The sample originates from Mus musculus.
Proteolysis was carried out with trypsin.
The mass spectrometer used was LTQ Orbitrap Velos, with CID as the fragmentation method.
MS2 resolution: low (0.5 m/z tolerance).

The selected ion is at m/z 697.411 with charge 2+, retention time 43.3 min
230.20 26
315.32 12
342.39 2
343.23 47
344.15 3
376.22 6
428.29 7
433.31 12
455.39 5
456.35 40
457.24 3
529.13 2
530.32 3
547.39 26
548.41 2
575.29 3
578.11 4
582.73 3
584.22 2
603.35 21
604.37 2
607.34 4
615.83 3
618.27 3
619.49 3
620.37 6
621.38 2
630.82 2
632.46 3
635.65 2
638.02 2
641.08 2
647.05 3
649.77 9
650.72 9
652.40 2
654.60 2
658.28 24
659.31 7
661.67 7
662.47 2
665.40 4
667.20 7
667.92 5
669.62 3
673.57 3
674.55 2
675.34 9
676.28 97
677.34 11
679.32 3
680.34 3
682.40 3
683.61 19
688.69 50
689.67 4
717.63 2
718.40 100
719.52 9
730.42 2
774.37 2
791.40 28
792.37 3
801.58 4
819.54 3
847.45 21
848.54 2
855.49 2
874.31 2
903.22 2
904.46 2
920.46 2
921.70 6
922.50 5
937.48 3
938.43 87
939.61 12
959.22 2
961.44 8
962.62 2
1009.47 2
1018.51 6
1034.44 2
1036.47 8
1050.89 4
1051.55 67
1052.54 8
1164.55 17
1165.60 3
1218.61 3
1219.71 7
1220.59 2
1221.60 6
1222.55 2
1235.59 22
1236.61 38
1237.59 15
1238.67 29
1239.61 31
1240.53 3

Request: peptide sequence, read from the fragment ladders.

Precursor m/z 697.411 at 2+ works out to 1392.807 Da neutral mass.

y series (read from the C-terminus; start 19.018, water plus a proton):
y1 376.22: +357.20 = K(+229.16)
y2 433.31: +57.09 = G
y3 547.39: +114.08 = N
y4 676.28: +128.89 = E
y5 791.40: +115.12 = D
y6 938.43: +147.03 = F
y7 1051.55: +113.12 = L/I
Gap from the last y ion to MH+: 342.26 = L/I with the terminal +229.16

b ladder (N-terminus first), start = proton (1.007):
b1 343.23: +342.22 = L/I with the terminal +229.16
b2 456.35: +113.12 = L/I
b3 603.35: +147.00 = F
b4 718.40: +115.05 = D
b5 847.45: +129.05 = E
b6 961.44: +113.99 = N
b7 1018.51: +57.07 = G
Gap between the last b ion and the whole peptide (MH+, less water): 357.29 = K(+229.16)

The matched peptide is (+229.16)-LIFDENGK(+229.16), calculated mass 1392.802 Da. Telling L from I takes more than these masses.

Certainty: 0.99
Fragment assignments: 376.22 y1, 433.31 y2, 547.39 y3, 676.28 y4, 791.40 y5, 938.43 y6, 1051.55 y7, 343.23 b1, 456.35 b2, 603.35 b3, 718.40 b4, 847.45 b5, 961.44 b6, 1018.51 b7, 530.32 y3-17, 658.28 y4-18, 774.37 y5-17, 920.46 y6-18, 315.32 a1, 428.29 a2, 575.29 a3, 688.69 parent-18(2+), 457.24 b2 13C, 548.41 y3 13C, 604.37 b3 13C, 677.34 y4 13C, 719.52 b4 13C, 792.37 y5 13C, 848.54 b5 13C, 939.61 y6 13C, 962.62 b6 13C, 1052.54 y7 13C